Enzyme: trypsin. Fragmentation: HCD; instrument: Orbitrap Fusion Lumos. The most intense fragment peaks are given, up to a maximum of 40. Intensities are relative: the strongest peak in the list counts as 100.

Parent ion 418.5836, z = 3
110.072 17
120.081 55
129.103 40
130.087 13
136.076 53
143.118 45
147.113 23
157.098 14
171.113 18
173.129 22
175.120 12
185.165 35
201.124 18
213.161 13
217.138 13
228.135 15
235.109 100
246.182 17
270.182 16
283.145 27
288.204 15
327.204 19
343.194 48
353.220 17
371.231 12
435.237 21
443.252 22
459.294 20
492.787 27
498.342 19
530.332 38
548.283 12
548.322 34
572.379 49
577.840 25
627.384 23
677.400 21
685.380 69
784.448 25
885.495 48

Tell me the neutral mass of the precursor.
By the relation M = (m/z − 1.00728) × 3, M is 1252.729 Da.

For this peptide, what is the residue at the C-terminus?
P = proline.

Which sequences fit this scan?
VGLVTVHLYRP (0.99)

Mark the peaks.
- 685.380: y5
- 136.076: immonium Y
- 343.194: y5²⁺
- 885.495: y7
- 143.118: internal-GL-CO
- 129.103: a2
- 185.165: internal-LV-CO
- 548.322: y4
- 492.787: y8²⁺
- 577.840: y10²⁺
- 784.448: y6
- 173.129: internal-VT-CO
- 443.252: y7²⁺
- 435.237: y3
- 171.113: internal-GL
- 201.124: internal-VT
- 110.072: immonium H
- 270.182: b3
- 157.098: b2
- 213.161: internal-LV
- 371.231: internal-GLVT

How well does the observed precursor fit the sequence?
Error in ppm: -0.2 (calculated m/z 418.5837).

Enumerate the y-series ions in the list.
y3, y4, y5, y6, y7, y8 and y10.